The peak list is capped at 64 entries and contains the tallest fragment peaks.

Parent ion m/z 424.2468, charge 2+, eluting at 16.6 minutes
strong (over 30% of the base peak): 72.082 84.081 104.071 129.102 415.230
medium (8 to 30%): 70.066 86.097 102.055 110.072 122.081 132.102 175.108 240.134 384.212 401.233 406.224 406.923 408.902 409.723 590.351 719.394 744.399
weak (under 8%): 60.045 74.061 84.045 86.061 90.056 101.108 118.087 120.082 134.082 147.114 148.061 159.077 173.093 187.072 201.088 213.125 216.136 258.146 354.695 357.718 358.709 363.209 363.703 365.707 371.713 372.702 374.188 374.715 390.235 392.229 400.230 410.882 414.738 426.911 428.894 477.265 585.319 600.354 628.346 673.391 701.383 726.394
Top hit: KELSSKGV
Confidence: very high
Chemical formula: C36H66N10O13
Theoretical neutral mass: 846.4811 Da
Source protein: Thymidylate synthase (TYMS, P04818)
Position in protein: 99-106
Order not fixed by the main ion series: S5-K6
Marked peaks: 60.045 -> S immonium; 72.082 -> V immonium; 84.045 -> E-H2O immonium; 84.081 -> K-NH3 immonium; 86.097 -> L/I immonium; 101.108 -> a1; 102.055 -> E immonium; 118.087 -> y1; 175.108 -> y2; 240.134 -> b2-H2O; 258.146 -> b2; 365.707 -> b7²⁺; 390.235 -> y4; 477.265 -> y5; 590.351 -> y6; 673.391 -> b6; 701.383 -> y7-H2O; 719.394 -> y7

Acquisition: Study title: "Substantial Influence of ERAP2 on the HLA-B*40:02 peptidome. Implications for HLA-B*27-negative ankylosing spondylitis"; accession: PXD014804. The biological source of the sample is Homo sapiens. Conditions of this sample: strain: HMy2.C1R transfected with HLA-B*40:02; material: B lymphoblastoid cells; extract: HLA class I-bound peptides (W6/32 immunoaffinity, acid elution). These are peptides measured without any protease digest. Instrument = Q Exactive; fragmentation = HCD.